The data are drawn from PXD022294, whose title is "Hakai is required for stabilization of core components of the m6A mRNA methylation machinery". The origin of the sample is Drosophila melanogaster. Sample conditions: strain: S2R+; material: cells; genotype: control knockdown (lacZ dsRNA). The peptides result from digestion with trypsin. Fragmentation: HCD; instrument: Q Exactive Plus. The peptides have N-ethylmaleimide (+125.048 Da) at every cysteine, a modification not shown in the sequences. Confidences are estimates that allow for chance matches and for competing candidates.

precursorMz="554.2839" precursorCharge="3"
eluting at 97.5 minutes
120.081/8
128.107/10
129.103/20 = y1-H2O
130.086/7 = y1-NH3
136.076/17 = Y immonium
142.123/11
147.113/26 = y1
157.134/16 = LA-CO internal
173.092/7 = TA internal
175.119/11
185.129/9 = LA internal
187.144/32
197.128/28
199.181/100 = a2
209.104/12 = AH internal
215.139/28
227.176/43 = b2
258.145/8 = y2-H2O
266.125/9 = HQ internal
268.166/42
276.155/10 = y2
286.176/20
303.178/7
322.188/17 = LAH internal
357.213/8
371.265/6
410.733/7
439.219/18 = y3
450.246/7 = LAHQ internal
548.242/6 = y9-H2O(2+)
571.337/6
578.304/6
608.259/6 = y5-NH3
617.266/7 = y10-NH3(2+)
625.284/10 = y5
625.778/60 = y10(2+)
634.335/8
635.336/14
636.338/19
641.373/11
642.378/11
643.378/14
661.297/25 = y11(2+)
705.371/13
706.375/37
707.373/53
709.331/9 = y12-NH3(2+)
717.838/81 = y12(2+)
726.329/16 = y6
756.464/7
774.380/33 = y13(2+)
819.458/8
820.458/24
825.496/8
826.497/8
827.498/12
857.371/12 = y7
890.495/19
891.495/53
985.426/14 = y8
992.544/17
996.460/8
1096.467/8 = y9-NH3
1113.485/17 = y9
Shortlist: {"LLLAHQQMTADYEK": "near certain, 99%"}
Elemental formula: C73H117N19O23S | Calculated monoisotopic mass: 1659.8290 Da | Explained intensity: 53% | Taxon: Drosophila melanogaster | Neutral mass: 1659.830 Da